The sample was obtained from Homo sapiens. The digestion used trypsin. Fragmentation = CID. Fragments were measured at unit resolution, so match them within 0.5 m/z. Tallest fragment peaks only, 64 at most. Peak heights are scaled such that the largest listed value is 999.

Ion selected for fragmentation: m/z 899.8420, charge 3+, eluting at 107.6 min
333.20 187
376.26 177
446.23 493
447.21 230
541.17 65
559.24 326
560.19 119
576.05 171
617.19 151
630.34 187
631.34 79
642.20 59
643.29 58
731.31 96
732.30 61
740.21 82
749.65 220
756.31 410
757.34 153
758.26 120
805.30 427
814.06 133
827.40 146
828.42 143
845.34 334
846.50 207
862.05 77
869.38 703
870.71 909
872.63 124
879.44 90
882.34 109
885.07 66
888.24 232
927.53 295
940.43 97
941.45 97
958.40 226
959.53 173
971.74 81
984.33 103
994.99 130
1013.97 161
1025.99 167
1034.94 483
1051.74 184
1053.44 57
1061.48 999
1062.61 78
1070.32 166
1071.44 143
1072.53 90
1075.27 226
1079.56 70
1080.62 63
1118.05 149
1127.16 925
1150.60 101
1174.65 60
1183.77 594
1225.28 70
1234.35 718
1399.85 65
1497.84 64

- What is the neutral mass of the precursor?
  A neutral mass of 2696.504 Da follows from (m/z − 1.00728) × 3.

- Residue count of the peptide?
  Residues: 23.

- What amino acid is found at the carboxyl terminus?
  Arginine, written R.

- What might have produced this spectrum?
  (tmt)-DVQAILPLAMDTEIINTAILTGR 0.99

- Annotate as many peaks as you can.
  * 333.20 = y3
* 446.23 = y4
* 559.24 = y5
* 630.34 = y6
* 731.31 = y7
* 845.34 = y8
* 958.40 = y9
* 971.74 = y18++
* 756.31 = b5
* 869.38 = b6
* 1079.56 = b8
* 1150.60 = b9
* 1497.84 = b12
* 749.65 = b12++
* 814.06 = b13++
* 870.71 = b14++
* 984.33 = b16++
* 1034.94 = b17++
* 1070.32 = b18++
* 541.17 = y5-H2O
* 827.40 = y8-H2O
* 940.43 = y9-H2O
* 941.45 = y9-NH3
* 1053.44 = y10-H2O
* 642.20 = y12-H2O++
* 740.21 = b12-H2O++
* 1061.48 = b18-H2O++ or b8-H2O
* 560.19 = y5 isotope
* 631.34 = y6 isotope
* 757.34 = b5 isotope
* 846.50 = y8 isotope
* 959.53 = y9 isotope